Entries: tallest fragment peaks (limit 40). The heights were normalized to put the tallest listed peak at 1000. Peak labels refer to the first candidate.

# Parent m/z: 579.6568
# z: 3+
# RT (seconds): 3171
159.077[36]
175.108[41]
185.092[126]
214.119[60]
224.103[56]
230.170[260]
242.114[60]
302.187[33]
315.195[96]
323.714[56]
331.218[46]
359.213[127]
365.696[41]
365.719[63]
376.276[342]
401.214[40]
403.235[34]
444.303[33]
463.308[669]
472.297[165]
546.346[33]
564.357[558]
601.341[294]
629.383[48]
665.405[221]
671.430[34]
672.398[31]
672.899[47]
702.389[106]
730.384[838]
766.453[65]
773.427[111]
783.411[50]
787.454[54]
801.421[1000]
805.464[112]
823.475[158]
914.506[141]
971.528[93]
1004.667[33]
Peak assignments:
ion	m/z
int(GT)	159.08
cleaved tag	230.17
a1	331.22
b1	359.21
y1	376.28
y6-H2O²⁺	403.24
a2	444.30
y2	463.31
b2	472.30
y3-H2O	546.35
y3	564.36
b3	601.34
y4	665.41
a4	702.39
b4	730.38
y5	766.45
a5	773.43
b5-H2O	783.41
b5	801.42
y6-H2O	805.46
y6	823.48
b6	914.51
b7	971.53
Ranking: {"[+229.1629]-EIEEAIGTTTSK[+229.1629]": "90%"}
Chemical formula: C69[13C]8H131N15[15N]2O27
Calculated mass: 1735.9609 Da
Mass error: -7.1 ppm
Share of listed intensity explained: 86%
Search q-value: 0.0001
Source protein: GH05102p (CT10168, Q9VR44)
Organism: Drosophila melanogaster
Neutral mass: 1735.949 Da
Order not shown by the fragments: none

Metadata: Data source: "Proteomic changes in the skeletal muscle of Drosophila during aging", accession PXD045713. The sample originates from Drosophila melanogaster. The protease here was trypsin. How were the spectra acquired? On Orbitrap Fusion, using HCD.